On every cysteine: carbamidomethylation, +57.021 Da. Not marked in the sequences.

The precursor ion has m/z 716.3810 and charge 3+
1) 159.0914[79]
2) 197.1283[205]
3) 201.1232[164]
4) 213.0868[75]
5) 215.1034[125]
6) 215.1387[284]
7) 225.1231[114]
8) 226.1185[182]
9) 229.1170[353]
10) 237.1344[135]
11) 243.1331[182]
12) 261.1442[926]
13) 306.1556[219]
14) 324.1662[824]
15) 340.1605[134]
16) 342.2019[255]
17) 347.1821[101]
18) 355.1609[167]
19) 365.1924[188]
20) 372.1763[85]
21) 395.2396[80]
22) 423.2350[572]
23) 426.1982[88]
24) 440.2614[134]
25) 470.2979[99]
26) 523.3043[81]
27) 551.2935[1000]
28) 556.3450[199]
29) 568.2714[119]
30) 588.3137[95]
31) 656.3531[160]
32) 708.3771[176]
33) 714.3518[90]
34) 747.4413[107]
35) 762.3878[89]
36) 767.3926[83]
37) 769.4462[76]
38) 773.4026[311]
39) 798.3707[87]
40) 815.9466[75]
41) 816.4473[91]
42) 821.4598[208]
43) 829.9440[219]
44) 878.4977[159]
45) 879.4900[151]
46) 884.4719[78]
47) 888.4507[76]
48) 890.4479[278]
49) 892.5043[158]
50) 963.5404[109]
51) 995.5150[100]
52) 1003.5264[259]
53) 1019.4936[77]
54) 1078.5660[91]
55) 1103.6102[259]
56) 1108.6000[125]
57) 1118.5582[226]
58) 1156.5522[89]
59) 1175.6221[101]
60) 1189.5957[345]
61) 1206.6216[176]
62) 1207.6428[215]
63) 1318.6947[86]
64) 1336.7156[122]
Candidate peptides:
1. SVHVQPGGQIDAKDLLVELE 0.99
Elemental formula: C94H155N25O32 | Precursor mass error: -2.7 ppm | Explained intensity: 59% | Bonds covered: 11 of 19 | Protein's organism: Ruegeria pomeroyi | Neutral mass: 2146.121 Da
Peak annotations: internal-ID-28 (201.1232) | internal-QP (226.1185) | internal-ID (229.1170) | internal-VH (237.1344) | y2-18 (243.1331) | y2 (261.1442) | b3-18 (306.1556) | b3 (324.1662) | internal-QPGG (340.1605) | internal-DLL (342.2019) | internal-HVQ (365.1924) | y3-18 (372.1763) | a4 (395.2396) | b4 (423.2350) | internal-KDLL (470.2979) | b5 (551.2935) | internal-PGGQID (568.2714) | b8 (762.3878) | b15^2 (773.4026) | b16^2 (829.9440) | b9 (890.4479) | b10 (1003.5264) | b11 (1118.5582) | b12 (1189.5957)

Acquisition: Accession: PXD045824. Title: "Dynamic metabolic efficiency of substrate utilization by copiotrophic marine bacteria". Species in the dataset: Alteromonas macleodii and Ruegeria pomeroyi DSS-3. Sample details: strain: DSS-3; material: cells; medium: acetate. Digestion protease: trypsin. The mass spectrometer used for acquisition was Orbitrap Fusion.